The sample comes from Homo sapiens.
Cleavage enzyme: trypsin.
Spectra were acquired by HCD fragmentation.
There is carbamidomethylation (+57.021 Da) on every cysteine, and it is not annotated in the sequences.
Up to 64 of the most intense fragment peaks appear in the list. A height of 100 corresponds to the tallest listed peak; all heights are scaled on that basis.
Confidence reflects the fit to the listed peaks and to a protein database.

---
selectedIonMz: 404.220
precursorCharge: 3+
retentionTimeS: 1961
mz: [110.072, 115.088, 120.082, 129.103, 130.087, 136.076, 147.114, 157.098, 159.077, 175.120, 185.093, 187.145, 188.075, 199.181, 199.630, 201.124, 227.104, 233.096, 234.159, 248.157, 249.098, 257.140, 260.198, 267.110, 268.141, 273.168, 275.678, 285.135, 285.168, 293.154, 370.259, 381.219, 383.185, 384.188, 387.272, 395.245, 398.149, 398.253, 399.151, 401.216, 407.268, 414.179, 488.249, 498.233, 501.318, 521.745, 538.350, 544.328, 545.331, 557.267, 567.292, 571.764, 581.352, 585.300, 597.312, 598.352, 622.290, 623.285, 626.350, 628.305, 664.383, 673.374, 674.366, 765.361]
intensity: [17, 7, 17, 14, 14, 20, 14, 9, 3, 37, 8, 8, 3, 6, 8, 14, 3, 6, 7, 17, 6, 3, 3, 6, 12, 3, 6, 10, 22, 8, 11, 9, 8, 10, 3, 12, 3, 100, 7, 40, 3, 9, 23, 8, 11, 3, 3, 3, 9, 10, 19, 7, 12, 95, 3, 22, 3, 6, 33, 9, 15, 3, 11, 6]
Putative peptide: QRLPMPSPER
Confidence: 0.99
Lower-ranked matches: nothing close
Modified residues: none | Theoretical neutral mass: 1209.6288 Da | Matched intensity: 57% | Source protein: Large ribosomal subunit protein uL29m (MRPL47, Q9HD33) | Stretches of unproven order: Q1-R2, P8-E9
What each peak is: 157.098 int PS-CO, 175.120 y1, 185.093 int PS, 199.630 b3^2, 227.104 int PE, 248.157 b4^2, 268.141 b2-NH3, 285.168 b2, 293.154 y5^2, 370.259 a3, 384.188 y3-NH3, 398.253 b3, 401.216 y3, 488.249 y4, 567.292 y5-H2O, 585.300 y5, 598.352 a5, 626.350 b5